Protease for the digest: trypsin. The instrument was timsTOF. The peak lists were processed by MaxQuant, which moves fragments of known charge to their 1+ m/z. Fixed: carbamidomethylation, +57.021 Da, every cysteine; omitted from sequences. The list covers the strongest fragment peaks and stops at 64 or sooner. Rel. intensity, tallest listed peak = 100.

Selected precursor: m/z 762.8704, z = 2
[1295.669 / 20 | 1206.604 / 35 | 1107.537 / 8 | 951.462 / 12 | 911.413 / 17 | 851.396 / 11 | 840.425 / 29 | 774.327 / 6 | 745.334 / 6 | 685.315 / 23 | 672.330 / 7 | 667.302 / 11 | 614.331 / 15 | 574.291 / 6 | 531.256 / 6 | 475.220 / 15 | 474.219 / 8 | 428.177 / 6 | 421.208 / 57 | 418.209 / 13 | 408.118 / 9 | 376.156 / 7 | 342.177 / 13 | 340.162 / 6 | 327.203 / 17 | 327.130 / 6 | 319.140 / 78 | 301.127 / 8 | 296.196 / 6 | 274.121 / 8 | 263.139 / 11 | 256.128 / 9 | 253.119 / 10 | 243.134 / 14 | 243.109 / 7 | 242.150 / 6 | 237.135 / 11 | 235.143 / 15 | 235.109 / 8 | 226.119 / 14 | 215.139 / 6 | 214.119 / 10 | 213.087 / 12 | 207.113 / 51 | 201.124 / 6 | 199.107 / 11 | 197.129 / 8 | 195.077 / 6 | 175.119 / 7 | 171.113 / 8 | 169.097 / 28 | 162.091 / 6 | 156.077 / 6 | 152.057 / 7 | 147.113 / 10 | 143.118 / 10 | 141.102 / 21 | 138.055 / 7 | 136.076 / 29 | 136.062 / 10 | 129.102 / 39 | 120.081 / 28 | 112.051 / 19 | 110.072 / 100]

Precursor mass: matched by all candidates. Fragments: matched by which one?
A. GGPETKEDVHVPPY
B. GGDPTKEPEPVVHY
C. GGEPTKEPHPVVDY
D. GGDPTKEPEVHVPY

Candidate B. Count of matched b and y ions: 1 for A, 12 for B, 1 for C and 8 for D.

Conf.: 0.99
Annotated peaks:
319.14  y2 +HY
418.21  y3 +V
614.33  y5 +PV
840.43  y7 +PE
1295.67  y11
327.13  b4
428.18  b5 +T
685.32  b7 +KE
911.41  b9 +PE
1107.54  b11 +PV
1206.60  b12 +V
672.33  b13 2+ +H
301.13  y2-H2O
951.46  y8-H2O
667.30  b7-H2O
171.11  PT-CO internal
197.13  PV internal
199.11  PT internal
213.09  DP internal
237.14  VH internal
296.20  PVV internal
327.20  PTK internal
110.07  Imm-H
136.08  Imm-Y